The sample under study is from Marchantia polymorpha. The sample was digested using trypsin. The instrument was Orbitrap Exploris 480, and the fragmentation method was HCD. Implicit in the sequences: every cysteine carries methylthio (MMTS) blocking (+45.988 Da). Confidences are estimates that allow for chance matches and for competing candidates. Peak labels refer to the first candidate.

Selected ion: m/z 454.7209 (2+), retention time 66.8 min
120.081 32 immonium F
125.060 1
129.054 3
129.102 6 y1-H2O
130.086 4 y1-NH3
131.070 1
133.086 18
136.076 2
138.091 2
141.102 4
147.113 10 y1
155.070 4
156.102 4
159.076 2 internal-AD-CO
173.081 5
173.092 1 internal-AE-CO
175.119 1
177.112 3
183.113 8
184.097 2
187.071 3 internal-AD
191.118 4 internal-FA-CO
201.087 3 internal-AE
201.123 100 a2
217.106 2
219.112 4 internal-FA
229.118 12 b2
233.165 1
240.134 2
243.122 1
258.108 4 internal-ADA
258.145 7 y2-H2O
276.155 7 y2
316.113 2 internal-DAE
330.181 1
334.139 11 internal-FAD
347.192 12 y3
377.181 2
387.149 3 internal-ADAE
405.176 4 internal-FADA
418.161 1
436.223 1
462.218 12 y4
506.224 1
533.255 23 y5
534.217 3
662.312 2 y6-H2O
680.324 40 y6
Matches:
1. DLFADAEK [99%]
Elemental formula: C40H61N9O15; Bond coverage: 6 of 7; Residues whose order the peaks leave open: D1-L2